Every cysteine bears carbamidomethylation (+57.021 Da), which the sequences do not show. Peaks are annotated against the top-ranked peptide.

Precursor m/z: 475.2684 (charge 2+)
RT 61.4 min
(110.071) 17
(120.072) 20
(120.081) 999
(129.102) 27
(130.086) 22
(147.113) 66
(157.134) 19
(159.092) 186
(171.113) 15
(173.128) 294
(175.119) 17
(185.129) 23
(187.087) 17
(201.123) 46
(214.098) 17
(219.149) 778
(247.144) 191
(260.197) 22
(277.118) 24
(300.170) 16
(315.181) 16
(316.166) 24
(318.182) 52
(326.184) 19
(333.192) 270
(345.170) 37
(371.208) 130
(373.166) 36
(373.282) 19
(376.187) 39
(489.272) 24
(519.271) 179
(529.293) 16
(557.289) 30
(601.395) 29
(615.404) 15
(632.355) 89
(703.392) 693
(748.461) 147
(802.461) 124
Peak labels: y1 +K = 147.113 | y2 +W = 333.192 | y3 +W = 519.271 | y4 +L = 632.355 | y5 +A = 703.392 | y6 +V = 802.461 | b2 +FV = 247.144 | b3 +A = 318.182 | y1-H2O = 129.102 | y1-NH3 = 130.086 | y2-H2O = 315.181 | y2-NH3 = 316.166 | b3-H2O = 300.170 | a2 = 219.149 | internal AL-CO = 157.134 | internal VA = 171.113 | internal AL = 185.129 | internal WW-CO = 345.170 | internal ALW = 371.208 | internal WW = 373.166 | internal ALWW = 557.289 | Imm-F = 120.081 | Imm-W = 159.092
Sequence: FVALWWK
Confidence: 99%
Modified residues: none | Elemental formula: C51H68N10O8 | Share of listed intensity explained: 84%

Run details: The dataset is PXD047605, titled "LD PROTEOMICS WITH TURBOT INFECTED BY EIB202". The sample under study is from Scophthalmus maximus. Sample details: material: liver lipid droplets; time: 48 hours post-injection; treatment: PBS injection (control). Peptides were generated by digestion with trypsin. Instrument = Q Exactive HF; fragmentation = HCD.